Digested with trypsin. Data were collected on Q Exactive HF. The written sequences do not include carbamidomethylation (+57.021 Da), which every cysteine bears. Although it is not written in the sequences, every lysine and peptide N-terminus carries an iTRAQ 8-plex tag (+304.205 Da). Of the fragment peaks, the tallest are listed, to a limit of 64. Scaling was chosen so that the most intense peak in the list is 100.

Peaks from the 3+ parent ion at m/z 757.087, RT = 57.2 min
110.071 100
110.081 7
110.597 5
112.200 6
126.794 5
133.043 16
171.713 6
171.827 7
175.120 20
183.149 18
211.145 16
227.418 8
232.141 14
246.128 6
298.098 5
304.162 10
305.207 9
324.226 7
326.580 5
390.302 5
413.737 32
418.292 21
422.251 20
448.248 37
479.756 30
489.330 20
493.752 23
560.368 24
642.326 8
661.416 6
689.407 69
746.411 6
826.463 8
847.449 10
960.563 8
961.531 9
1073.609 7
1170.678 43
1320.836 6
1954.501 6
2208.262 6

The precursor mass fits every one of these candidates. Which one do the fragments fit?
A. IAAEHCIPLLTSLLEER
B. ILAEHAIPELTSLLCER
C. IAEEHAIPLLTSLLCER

A, i.e. IAAEHCIPLLTSLLEER.

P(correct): 0.99
Peak identities: 175.120 -> y1, 304.162 -> y2, 746.411 -> y6, 847.449 -> y7, 1073.609 -> y9, 1170.678 -> y10, 418.292 -> b1, 489.330 -> b2, 560.368 -> b3, 689.407 -> b4, 826.463 -> b5, 413.737 -> b5 2+, 493.752 -> b6 2+, 390.302 -> a1, 661.416 -> a4, 324.226 -> internal IPL, 110.071 -> imm H, 133.043 -> imm C(cam)